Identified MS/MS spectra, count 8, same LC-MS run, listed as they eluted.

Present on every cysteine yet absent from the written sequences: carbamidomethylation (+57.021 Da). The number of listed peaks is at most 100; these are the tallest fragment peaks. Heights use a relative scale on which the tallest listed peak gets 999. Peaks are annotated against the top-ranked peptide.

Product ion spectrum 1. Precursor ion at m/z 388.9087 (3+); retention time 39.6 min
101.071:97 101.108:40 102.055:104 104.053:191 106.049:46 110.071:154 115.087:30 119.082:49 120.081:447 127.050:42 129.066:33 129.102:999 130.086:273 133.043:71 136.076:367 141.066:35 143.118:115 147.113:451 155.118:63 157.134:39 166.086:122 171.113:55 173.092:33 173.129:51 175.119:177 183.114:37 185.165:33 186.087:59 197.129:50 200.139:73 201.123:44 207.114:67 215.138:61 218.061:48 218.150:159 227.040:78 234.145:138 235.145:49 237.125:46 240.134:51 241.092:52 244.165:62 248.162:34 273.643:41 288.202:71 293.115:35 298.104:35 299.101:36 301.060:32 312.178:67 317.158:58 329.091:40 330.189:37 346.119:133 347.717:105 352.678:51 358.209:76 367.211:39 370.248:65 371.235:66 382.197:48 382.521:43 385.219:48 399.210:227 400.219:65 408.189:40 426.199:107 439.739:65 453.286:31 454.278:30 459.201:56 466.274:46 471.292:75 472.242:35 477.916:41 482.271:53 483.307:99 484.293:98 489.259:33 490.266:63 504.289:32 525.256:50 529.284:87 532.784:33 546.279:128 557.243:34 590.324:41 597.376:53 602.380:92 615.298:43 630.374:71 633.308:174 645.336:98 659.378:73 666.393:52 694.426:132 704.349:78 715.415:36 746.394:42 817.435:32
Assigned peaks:
y1	147.113
y2	248.162
y3	385.219
y4	484.293
y5	597.376
y6	694.426
y6++	347.717
b2	200.139
b4	370.248
b5	471.292
y1-H2O	129.102
y1-NH3	130.086
y3-H2O	367.211
y4-H2O	466.274
b2-NH3	183.114
b3-NH3	240.134
b3-H2O++	120.081
b5-H2O	453.286
a1	101.108
Imm-H	110.071
Putative peptide: KAGLTPLVHTK
Reliability: secure
Modified residues: none
Neutral mass: 1163.704 Da
Order not shown by the fragments: K1-A2, G3-L4

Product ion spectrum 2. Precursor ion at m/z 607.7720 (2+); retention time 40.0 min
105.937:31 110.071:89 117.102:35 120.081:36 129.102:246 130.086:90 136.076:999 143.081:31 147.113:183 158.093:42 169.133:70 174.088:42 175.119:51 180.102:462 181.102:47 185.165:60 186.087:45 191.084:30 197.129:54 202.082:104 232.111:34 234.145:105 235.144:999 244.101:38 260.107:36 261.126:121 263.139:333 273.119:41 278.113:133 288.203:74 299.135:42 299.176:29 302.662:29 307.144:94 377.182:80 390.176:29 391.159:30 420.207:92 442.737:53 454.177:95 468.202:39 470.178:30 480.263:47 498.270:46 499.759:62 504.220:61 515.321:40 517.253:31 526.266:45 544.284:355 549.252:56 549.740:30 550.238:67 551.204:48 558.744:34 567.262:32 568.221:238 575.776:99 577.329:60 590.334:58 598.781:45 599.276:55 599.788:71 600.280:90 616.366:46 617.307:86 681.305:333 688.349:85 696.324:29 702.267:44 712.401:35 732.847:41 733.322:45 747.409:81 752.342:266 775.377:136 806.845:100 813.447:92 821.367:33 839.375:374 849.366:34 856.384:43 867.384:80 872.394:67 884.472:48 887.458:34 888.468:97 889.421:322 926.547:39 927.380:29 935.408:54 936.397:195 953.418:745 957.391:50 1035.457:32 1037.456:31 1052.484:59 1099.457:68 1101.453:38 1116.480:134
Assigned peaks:
y1	147.113
y2	234.145
y4	420.207
y5	549.252
y6	696.324
y8	867.384
y10	1101.453
b2	261.126
y1-H2O	129.102
y1-NH3	130.086
y8-H2O	849.366
y9-H2O	936.397
y10-CH4SO	1037.456
b2-CH4SO	197.129
parent-CH4SO++	575.776
Imm-F	120.081
Putative peptide: LM[Oxidation]SNGFEGESK
Reliability: probable
Modified residues: oxidation on M2
Neutral mass: 1213.529 Da
Order not shown by the fragments: N4-G5, G8-E9
Probably mixed in: VYNSALNM[Oxidation]CK [z=2] - b2 263.139, y2 307.144, b3 377.182, y3 454.177, y4 568.221, y5 681.305, y6 752.342, y7 839.375, y8 953.418, y9 1116.480

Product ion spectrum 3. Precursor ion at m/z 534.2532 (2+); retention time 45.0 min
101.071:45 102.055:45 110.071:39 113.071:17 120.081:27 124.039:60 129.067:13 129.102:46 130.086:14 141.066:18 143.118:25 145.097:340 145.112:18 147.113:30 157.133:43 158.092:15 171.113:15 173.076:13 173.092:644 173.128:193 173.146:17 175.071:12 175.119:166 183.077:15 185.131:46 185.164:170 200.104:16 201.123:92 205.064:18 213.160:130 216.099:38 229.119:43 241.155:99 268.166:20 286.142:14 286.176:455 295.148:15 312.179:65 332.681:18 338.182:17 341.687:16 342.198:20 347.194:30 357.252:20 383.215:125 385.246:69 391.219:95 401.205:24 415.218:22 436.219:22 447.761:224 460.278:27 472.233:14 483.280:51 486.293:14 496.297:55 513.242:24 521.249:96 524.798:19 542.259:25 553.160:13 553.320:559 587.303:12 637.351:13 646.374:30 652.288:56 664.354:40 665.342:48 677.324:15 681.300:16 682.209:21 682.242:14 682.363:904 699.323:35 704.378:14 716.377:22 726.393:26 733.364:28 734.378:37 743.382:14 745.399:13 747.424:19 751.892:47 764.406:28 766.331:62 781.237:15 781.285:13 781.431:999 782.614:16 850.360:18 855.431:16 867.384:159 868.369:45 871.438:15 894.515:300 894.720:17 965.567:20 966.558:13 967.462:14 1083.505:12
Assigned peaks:
y1	175.119
y5	521.249
y6	652.288
y7	766.331
y8	867.384
b2	201.123
y1-NH3	158.092
y8-NH3	850.360
a2	173.128
Putative peptide: SITNMGGTMR
Reliability: probable
Modified residues: none
Neutral mass: 1066.492 Da
Order not shown by the fragments: S1-I2, G6-M9
Probably mixed in: TAIVEGLAHR [z=2] - b2 173.092, b3 286.176, y2 312.179, y3 383.215, b4 385.246, y4 496.297, y5 553.320, y6 682.363, y7 781.431, y8 894.515

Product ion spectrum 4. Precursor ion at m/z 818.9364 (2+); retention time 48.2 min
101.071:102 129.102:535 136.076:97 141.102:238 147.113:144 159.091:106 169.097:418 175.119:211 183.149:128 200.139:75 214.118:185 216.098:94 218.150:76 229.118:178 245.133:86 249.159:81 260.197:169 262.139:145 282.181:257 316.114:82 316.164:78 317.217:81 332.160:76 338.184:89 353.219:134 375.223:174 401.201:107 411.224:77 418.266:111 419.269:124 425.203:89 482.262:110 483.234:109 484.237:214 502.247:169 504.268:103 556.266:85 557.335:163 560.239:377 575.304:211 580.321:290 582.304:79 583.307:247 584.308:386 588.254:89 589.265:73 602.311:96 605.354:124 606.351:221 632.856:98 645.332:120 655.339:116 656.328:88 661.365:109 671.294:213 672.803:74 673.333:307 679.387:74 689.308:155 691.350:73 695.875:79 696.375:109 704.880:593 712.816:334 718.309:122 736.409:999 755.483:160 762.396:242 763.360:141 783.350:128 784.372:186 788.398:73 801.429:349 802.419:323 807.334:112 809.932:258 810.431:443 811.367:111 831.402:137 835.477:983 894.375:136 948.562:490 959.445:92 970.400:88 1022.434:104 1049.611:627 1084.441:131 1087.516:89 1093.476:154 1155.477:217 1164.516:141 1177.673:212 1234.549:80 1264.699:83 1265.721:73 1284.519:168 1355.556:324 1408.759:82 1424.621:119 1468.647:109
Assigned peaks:
y1	175.119
y2	338.184
y4	580.321
y5	679.387
y6	736.409
y7	835.477
y8	948.562
y9	1049.611
y10	1177.673
y11	1264.699
y11++	632.856
y12++	661.365
y13	1408.759
y13++	704.880
y14++	762.396
b2	229.118
b7	689.308
y13-H2O++	695.875
b7-H2O	671.294
parent-H2O++	809.932
Imm-Q	101.071
Imm-Y	136.076
y13-H2O++ M+1	696.375
parent-H2O++ M+1	810.431
Putative peptide: IDSGSQTIVGVNKYR
Reliability: secure
Modified residues: none
Neutral mass: 1635.858 Da
Order not shown by the fragments: N12-K13

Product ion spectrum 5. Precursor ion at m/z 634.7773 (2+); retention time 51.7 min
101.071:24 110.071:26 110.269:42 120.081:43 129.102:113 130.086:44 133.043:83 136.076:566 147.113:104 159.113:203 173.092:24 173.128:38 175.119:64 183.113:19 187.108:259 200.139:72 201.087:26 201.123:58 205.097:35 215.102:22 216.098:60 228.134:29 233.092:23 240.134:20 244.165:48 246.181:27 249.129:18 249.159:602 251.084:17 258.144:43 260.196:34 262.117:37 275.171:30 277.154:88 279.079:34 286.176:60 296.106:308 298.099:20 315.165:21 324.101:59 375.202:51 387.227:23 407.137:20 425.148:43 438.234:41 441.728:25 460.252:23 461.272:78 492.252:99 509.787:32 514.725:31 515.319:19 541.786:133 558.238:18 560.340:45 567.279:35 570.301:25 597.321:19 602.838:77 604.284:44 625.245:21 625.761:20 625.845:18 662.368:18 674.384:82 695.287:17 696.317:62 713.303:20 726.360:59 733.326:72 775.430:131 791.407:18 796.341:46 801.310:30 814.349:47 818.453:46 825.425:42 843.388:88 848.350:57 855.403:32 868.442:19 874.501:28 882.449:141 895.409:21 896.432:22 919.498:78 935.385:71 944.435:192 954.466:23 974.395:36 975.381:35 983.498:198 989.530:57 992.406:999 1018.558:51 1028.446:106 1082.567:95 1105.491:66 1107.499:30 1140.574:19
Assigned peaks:
y1	175.119
y4	604.284
y5	733.326
y6	848.350
y7	935.385
y8	992.406
y9	1105.491
b2	277.154
y8-H2O	974.395
y8-NH3	975.381
a2	249.159
IGS-H2O internal	240.134
IGS internal	258.144
Imm-Y	136.076
Putative peptide: YIGSDENWER
Reliability: probable
Modified residues: none
Neutral mass: 1267.540 Da
Order not shown by the fragments: N7-E9
Probably mixed in: NLCHSTTVDVTNVSQVK [z=3] - y1 147.113, b2 228.134, y2 246.181, y4 461.272, y5 560.340, y6 674.384, b6 713.303, y7 775.430, b7 814.349, y8 874.501, y9 989.530, b9 1028.446

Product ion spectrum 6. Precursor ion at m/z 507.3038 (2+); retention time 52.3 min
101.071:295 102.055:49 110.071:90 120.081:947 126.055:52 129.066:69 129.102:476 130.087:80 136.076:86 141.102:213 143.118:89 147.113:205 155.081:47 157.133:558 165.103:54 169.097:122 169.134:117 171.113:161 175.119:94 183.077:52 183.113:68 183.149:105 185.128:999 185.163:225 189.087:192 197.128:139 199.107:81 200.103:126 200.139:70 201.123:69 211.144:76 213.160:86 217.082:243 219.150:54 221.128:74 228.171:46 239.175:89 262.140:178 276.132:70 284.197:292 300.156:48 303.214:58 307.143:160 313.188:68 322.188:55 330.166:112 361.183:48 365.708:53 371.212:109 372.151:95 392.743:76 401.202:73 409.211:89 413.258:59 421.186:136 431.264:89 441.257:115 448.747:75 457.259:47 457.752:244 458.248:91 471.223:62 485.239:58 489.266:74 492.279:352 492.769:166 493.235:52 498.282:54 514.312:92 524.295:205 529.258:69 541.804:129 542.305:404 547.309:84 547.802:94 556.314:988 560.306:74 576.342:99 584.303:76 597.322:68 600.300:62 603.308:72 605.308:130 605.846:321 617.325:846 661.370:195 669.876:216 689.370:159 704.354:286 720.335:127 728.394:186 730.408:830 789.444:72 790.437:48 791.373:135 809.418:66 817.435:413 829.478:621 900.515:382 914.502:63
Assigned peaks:
y1	147.113
y4	431.264
y5	560.306
y6	617.325
y7	730.408
y7++	365.708
y8	829.478
y9	900.515
b2	185.128
b3	284.197
y1-H2O	129.102
y1-NH3	130.087
y2-H2O	228.171
y6-NH3	600.300
a2	157.133
IGE internal	300.156
GENA internal	372.151
Imm-E	102.055
Putative peptide: IAVIGENAVK
Reliability: secure
Modified residues: none
Neutral mass: 1012.593 Da
Order not shown by the fragments: N7-V9
Probably mixed in: SELAQAQADLANCK [z=3] - b2 217.082, y2 307.143, b3 330.166, b4 401.202, y3 421.186, b5 529.258, y5 605.308, y6 720.335, y7 791.373

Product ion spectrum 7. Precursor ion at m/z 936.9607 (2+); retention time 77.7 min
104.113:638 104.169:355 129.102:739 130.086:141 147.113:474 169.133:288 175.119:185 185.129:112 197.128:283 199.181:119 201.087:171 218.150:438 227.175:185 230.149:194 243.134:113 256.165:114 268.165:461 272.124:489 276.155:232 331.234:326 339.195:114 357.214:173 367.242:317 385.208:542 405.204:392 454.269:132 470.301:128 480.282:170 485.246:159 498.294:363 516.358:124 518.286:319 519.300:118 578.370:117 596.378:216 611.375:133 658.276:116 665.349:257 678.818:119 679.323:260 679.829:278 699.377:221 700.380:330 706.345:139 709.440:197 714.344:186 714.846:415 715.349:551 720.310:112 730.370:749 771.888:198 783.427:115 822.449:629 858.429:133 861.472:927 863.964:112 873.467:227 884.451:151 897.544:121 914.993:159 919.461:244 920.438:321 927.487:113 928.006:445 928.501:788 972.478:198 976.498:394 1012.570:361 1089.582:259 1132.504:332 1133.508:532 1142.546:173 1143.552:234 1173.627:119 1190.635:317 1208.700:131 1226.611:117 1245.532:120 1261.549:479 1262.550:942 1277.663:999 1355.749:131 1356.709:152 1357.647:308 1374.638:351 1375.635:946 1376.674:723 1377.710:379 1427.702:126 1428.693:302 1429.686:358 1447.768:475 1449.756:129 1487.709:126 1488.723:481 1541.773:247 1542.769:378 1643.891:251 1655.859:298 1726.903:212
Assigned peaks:
y1	175.119
y3	405.204
y4	518.286
y6	730.370
y7	858.429
y8	972.478
y9	1132.504
y10	1261.549
y11	1374.638
y12	1487.709
b2	201.087
b3	272.124
b4	385.208
b5	498.294
b6	611.375
b10	1142.546
y11-H2O++	678.818
b5-H2O	480.282
a4	357.214
y11-H2O++ M+1	679.323
y11-H2O++ M+2	679.829
y9 M+1	1133.508
b10 M+1	1143.552
y10 M+1	1262.550
y11 M+1	1375.635
y12 M+1	1488.723
Putative peptide: EAALLLECNQPDLTER with an M+1 precursor
Reliability: probable
Modified residues: only the fixed ones
Neutral mass: 1871.907 Da (M+1 peak)
Order not shown by the fragments: E1-A2, P11-D12, T14-E15
Probably mixed in: KTPVAVSTIDPVFIEEK [z=2] - y1 147.113, b2 230.149, y2 276.155, b6 596.378, y5 665.349, y7 861.472, b9 897.544, y8 976.498, b10 1012.570, y9 1089.582, y10 1190.635, y11 1277.663, b13 1355.749, y13 1447.768, y15 1643.891

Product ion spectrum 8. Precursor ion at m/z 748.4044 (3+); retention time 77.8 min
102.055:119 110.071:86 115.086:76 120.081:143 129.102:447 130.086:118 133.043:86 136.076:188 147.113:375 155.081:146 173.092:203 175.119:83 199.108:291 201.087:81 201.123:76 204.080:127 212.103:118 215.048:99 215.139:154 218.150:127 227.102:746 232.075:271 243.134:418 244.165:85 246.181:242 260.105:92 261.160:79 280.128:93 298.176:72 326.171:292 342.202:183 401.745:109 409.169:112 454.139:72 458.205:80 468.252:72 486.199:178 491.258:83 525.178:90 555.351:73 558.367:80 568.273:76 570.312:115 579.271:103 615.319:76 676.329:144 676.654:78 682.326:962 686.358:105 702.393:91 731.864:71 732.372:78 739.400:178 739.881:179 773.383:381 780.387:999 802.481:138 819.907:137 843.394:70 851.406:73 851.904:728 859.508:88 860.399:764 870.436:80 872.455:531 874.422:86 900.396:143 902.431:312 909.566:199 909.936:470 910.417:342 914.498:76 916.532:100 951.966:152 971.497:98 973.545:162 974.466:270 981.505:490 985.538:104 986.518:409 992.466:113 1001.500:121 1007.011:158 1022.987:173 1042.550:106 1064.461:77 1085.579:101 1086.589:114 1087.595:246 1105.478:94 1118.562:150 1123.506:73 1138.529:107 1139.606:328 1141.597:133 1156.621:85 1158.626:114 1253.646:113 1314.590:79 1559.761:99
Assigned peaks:
y1	147.113
y2	218.150
y6	558.367
y8	802.481
y8++	401.745
y9	859.508
y10	916.532
y11	973.545
y12	1087.595
y13	1158.626
b5	555.351
b9	986.518
b10	1085.579
b11	1156.621
y1-H2O	129.102
y1-NH3	130.086
y2-NH3	201.123
y13-NH3	1141.597
b11-NH3	1139.606
b12-NH3	1253.646
Imm-E	102.055
Imm-F	120.081
b10 M+1	1086.589
Putative peptide: KAIELSTENVANGGGPFGAVIAK
Reliability: secure
Modified residues: none
Neutral mass: 2242.191 Da
Order not shown by the fragments: K1-L5, S6-N9, P16-F17, G18-I21
Probably mixed in: ACADNSIMKNPGIVSAFSYAK [z=3] - b2 232.075, y5 615.319, y7 773.383, y8 872.455, y9 985.538, b10 1105.478

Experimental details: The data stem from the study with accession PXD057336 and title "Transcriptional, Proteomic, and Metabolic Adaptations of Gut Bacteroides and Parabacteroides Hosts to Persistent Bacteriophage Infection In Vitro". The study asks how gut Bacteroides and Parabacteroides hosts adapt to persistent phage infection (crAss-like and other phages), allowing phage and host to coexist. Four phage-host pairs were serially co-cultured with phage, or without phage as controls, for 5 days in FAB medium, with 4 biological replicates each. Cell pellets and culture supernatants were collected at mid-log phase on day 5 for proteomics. The sample was digested using trypsin. Acquired on Orbitrap Exploris 480 with HCD.